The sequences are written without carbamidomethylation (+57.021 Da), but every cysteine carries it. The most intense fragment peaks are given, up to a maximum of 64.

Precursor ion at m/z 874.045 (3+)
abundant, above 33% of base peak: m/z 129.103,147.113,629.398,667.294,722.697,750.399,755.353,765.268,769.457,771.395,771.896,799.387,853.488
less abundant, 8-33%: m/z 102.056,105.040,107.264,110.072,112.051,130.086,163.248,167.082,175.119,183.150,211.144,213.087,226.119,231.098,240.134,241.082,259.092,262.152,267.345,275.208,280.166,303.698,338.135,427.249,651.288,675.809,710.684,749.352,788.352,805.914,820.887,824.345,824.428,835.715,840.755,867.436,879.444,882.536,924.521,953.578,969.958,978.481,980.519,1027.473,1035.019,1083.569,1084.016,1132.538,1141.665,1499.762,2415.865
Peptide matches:
* EEPLS(ph)EEEPCTSTAIAS(ph)PEKKK, confident
Chemical formula: C103H172N26O47P2S; Explained intensity: 45%; Bond coverage: 8 of 21; Taxon: Homo sapiens; Neutral mass: 2619.113 Da; Order not shown by the fragments: P3-E6, P9-A14, A16-S17, P18-K20
Peak assignments:
102.06 a1+
129.10 y1-H2O+
130.09 y1-NH3+
147.11 y1+
183.15 internal PL-CO
211.14 internal PL
231.10 a2+
241.08 b2-H2O+
259.09 b2+
275.21 y2+
338.14 b3-H2O+
629.40 y5+
667.29 b6-H3PO4+
750.40 y14-H3PO4++
765.27 b6+
769.46 y7-H3PO4+
799.39 y14++
867.44 y7+
879.44 y16-H3PO4++
882.54 y8-H3PO4+
953.58 y9-H3PO4+
980.52 y8+
1132.54 y20-H3PO4++
1141.67 y11-H3PO4+

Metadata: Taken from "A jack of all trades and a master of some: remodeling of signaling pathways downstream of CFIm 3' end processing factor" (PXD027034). The sample was taken from Homo sapiens. Experimental condition: material: cultured cells (cell line). Source instrument: Q Exactive HF.